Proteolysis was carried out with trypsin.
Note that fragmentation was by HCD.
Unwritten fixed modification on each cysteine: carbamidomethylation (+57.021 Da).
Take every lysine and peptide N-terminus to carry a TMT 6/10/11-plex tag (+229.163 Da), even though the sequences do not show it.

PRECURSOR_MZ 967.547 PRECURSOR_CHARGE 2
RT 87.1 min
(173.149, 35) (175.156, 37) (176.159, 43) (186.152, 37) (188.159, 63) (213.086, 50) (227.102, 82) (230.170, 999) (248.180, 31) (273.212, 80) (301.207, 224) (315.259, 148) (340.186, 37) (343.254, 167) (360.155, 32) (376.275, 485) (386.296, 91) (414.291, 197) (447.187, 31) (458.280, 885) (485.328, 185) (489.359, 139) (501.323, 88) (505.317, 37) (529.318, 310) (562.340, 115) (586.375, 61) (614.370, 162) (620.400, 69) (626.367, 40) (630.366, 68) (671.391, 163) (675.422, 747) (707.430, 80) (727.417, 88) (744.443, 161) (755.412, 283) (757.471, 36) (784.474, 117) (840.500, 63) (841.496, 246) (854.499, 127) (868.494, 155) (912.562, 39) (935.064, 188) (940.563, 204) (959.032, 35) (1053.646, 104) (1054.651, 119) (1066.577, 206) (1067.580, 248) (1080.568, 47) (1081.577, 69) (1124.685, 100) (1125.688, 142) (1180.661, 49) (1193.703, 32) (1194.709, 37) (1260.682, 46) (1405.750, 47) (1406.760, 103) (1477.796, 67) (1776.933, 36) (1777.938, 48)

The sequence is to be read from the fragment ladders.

Precursor neutral mass is 1933.079 Da (m/z 967.547, charge state 2+).

Here is the y series, read from the C-terminus and starting from water plus a proton (19.018):
y1 376.275: +357.257 = K(+229.16)
y2 489.359: +113.084 = L/I
y3 620.400: +131.041 = M
y4 707.430: +87.030 = S
y5 854.499: +147.069 = F
y7 1066.577: +212.078 = perhaps D + P (order unknown)
y(n) 1405.750: +339.173 = a stretch that the mass alone does not identify
Difference between MH+ and the last y ion: 528.34 = perhaps L/I + W, after taking off the terminal +229.16 (order unknown)

b fragments, read from the N-terminus, starting with one proton (1.007):
b1 343.254: +342.247 = L/I with the terminal +229.16
b2 458.280: +115.026 = D
b3 529.318: +71.038 = A
b4 626.367: +97.049 = P
b5 755.412: +129.045 = E
b6 868.494: +113.082 = L/I
b8 1080.568: +212.074 = perhaps D + P (order unknown)

Together the steps give LDAPEL[gap 212.074]FSMLK, with each open stretch written as its mass. L is written for L/I.

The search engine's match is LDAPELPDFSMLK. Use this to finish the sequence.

212.074 = PD (calculated 212.080)
Calculated mass 1933.064 Da; observed 1933.079 Da.

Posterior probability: 0.90
Assignments:
376.28 y1 +K
489.36 y2 +L
620.40 y3 +M
707.43 y4 +S
854.50 y5 +F
1066.58 y7 +PD
1405.75 y10 +PEL
343.25 b1 +L
458.28 b2 +D
529.32 b3 +A
626.37 b4 +P
755.41 b5 +E
868.49 b6 +L
1080.57 b8 +PD
315.26 a1
501.32 a3
727.42 a5
840.50 a6
959.03 prec-NH3²⁺
340.19 PEL internal
360.16 PDF internal
447.19 PDFS internal
230.17 tag ion
1067.58 y7+i